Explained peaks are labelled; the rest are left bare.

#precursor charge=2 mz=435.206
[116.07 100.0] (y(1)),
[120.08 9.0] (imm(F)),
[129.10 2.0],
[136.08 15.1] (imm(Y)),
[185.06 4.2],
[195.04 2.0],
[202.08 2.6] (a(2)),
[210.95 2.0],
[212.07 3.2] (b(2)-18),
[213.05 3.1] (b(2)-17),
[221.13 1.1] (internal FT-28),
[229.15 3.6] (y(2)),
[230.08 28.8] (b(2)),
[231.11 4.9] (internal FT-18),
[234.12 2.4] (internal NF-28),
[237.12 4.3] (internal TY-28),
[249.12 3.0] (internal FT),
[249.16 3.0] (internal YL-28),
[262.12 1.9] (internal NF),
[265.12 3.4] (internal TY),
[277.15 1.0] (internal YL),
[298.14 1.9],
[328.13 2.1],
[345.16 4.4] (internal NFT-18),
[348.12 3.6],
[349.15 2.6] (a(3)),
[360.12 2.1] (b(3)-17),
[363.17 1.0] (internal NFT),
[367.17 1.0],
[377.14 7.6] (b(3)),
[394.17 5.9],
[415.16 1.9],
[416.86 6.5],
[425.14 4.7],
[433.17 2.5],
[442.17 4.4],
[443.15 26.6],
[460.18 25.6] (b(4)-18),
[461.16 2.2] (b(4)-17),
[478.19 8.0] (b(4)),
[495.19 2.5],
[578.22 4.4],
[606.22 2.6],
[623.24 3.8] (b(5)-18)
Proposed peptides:
1. DNFTYLP - 0.98
Elemental formula: C41H56N8O13; Theoretical neutral mass: 868.3967 Da; Backbone bonds with an ion: 5 of 6; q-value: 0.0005; Source protein: Peptidoglycan-associated lipoprotein (pal, B9L7Z3); Position in protein: 189-195; Neutral mass: 868.397 Da; Order not shown by the fragments: D1-N2

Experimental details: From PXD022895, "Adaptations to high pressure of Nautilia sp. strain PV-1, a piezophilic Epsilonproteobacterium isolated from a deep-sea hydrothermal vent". Species: Nautilia sp. PV-1. The study examines how hydrostatic pressure affects protein expression in a piezophilic, thermophilic, chemolithoautotrophic deep-sea vent bacterium. Cells were grown in a high-pressure continuous culture at high pressure (20 MPa) and low pressure, and in low-pressure batch culture, and compared by label-free spectral-counting proteomics with two biological and two technical replicates. Sample conditions: strain: PV-1; material: cells; genome: NZ_CP026530. Proteolysis was carried out with trypsin. Run on Q Exactive HF.